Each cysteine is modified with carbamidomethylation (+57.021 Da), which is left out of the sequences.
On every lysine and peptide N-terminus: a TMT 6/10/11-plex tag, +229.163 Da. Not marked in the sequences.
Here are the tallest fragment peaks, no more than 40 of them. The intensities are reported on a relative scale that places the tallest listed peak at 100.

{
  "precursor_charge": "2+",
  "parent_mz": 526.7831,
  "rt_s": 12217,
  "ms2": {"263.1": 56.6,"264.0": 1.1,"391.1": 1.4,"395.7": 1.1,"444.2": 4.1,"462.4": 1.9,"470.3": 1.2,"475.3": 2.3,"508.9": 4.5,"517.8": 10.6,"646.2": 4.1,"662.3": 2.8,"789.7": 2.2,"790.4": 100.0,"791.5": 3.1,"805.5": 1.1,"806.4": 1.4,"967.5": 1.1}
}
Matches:
  VDFAQPF (confidence 0.98)
Formula: C48[13C]4H74N9[15N]O13
Precursor error: -2.4 ppm
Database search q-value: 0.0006
Protein's organism: Rattus norvegicus
Observed mass: 1051.552 Da
Matched peaks: 263.1 [y2] | 391.1 [y3] | 444.2 [b2] | 517.8 [p-H2O 2+] | 662.3 [b4] | 790.4 [b5] | 791.5 [b5 isotope]

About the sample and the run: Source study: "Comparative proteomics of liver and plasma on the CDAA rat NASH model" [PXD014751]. The specimen is from Rattus norvegicus. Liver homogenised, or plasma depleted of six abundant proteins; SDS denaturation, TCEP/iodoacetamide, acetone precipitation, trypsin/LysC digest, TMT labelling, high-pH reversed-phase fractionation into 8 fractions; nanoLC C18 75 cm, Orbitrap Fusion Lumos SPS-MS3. Experimental condition: strain: Han Wistar (RjHan:WI); time: 12 weeks on diet; diet: CDAA and CSAA animals mixed in one TMT plex. Cleaved with trypsin. The spectra come from Orbitrap Fusion Lumos, and fragmentation was by CID. MS2 resolution: low (0.5 m/z tolerance).